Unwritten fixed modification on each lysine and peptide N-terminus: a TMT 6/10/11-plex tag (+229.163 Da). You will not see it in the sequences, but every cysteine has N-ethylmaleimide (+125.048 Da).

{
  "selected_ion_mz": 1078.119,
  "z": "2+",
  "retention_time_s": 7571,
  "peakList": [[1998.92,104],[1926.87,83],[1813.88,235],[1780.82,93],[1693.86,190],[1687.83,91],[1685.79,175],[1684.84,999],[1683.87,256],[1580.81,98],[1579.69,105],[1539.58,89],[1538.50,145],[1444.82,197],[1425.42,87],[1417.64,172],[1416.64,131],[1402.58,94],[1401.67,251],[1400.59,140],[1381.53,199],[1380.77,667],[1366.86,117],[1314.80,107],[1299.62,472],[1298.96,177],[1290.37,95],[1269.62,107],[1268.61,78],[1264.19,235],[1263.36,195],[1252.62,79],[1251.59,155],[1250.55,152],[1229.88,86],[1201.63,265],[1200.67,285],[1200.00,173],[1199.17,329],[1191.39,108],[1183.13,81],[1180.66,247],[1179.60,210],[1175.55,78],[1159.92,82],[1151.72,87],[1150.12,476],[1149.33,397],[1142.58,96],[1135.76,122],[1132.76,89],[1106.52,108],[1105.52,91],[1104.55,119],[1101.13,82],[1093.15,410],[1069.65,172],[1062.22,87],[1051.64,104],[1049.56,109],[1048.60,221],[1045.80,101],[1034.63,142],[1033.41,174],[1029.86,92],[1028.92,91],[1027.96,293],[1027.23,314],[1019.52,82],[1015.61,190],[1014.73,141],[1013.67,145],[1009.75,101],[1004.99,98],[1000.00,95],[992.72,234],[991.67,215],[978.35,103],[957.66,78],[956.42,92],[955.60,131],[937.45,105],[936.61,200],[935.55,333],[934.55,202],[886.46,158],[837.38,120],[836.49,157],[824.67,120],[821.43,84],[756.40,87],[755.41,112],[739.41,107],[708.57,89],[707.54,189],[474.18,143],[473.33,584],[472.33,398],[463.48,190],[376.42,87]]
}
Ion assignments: b2 (472.33) | y7 (1200.67) | y7 M+1 (1201.63) | y12 (1683.87) | y2 (463.48) | y5 (886.46) | y9 (1400.59) | b7 (955.60) | b10 (1416.64) | b5 (755.41) | b9 (1269.62) | y4 (739.41) | b11 (1579.69) | b11 M+1 (1580.81) | b7 M+1 (956.42) | y1 (376.42)
Proposed peptide: IEPSVSLWQFYLSK (0.90)
Modified residues: only the fixed ones
Chemical formula: C98[13C]8H161N19[15N]2O26
Intensity explained: 15%
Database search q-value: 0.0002
From protein: 3-hydroxy-3-methylglutaryl-coenzyme A reductase (Hmgcr, Q01237)
Location: 301-314
Taxon: Mus musculus
Measured neutral mass: 2154.223 Da
Order not fixed by the main ion series: I1-E2, P3-V5, S6-L7, W8-Q9

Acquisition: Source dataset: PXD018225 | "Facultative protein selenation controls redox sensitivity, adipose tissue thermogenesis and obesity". The origin of the sample is Mus musculus. The protease here was trypsin. Spectra were acquired by CID fragmentation; the instrument was LTQ Orbitrap Velos. MS2 resolution: low (0.5 m/z tolerance).